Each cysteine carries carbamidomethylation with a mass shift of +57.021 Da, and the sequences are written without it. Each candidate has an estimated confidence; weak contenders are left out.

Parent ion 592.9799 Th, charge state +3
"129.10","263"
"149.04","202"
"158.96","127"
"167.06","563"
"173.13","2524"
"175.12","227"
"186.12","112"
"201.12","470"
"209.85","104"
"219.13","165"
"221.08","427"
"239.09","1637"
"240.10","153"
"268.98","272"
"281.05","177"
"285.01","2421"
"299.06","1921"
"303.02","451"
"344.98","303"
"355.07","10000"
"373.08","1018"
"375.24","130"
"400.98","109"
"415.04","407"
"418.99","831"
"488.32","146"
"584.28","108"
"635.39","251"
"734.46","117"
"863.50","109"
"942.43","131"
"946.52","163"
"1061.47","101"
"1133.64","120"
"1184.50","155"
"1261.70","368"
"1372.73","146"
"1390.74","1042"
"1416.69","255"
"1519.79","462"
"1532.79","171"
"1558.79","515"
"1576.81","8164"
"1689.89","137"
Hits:
1. SLGEEQNREVFLTVR, near certain, 99%
Formula: C76H125N23O26
Precursor mass error: +0.7 ppm
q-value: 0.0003
Taxon: Nitrososphaera viennensis
Precursor neutral mass: 1775.918 Da
Annotated peaks: 173.13 (a2), 175.12 (y1), 201.12 (b2), 375.24 (y3), 488.32 (y4), 635.39 (y5), 734.46 (y6), 863.50 (y7), 1133.64 (y9), 1261.70 (y10), 1372.73 (y11-H2O), 1390.74 (y11), 1519.79 (y12), 1558.79 (y13-H2O), 1576.81 (y13), 1689.89 (y14)

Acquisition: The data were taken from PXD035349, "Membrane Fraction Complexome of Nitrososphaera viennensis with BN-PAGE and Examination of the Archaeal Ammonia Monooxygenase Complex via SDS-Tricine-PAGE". The sample was prepared from Nitrososphaera viennensis EN76. Experimental condition: strain: EN76; material: membrane fraction; medium: freshwater medium with ammonium chloride and pyruvate; setting: continuous bioreactor culture; extract: n-dodecyl-beta-D-maltoside solubilised membrane proteins, gel bands. The digesting enzyme was trypsin. Recorded on Q Exactive HF. The peak lists were processed by MaxQuant, which moves fragments of known charge to their 1+ m/z.